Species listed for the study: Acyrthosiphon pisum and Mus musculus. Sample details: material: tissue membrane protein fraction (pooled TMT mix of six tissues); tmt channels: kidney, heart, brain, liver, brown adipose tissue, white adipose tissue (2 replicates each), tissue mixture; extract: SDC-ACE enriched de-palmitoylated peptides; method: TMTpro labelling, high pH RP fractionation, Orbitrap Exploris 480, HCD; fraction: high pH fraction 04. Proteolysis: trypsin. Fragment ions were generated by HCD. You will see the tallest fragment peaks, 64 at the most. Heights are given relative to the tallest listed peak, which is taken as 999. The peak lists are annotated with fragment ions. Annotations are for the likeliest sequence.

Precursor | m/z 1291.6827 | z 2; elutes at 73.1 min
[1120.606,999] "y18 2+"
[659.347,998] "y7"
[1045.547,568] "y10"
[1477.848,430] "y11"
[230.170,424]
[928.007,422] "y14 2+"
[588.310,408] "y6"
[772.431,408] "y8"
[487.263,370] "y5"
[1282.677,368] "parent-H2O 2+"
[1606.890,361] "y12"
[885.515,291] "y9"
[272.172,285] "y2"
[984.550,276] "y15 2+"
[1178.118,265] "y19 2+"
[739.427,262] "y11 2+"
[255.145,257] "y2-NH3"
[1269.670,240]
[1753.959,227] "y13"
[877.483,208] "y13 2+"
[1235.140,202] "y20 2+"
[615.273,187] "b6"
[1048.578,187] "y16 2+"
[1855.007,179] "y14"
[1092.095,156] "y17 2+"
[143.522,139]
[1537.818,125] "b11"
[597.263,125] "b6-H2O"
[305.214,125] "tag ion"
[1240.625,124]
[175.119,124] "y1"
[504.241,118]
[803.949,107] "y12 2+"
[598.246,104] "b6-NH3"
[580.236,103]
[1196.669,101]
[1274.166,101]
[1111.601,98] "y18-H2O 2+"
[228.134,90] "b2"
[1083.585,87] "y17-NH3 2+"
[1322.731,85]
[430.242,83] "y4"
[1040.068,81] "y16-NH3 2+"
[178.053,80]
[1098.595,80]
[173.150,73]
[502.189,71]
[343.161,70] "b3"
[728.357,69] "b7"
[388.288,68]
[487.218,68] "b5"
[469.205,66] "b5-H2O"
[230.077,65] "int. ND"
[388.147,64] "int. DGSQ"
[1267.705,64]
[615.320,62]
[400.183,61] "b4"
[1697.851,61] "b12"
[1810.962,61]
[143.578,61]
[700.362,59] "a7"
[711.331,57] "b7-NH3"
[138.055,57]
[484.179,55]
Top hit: LNDGSQITFEK(+304.21)C(+57.02)LIATGGTPR, 99%
Chemical formula: C105[13C]7H185N29[15N]2O36S | Precursor mass error: +0.5 ppm | Share of listed intensity explained: 82% | Source protein: Apoptosis-inducing factor 1, mitochondrial (Aifm1, Q9Z0X1) | Species: Mus musculus | Precursor neutral mass: 2581.351 Da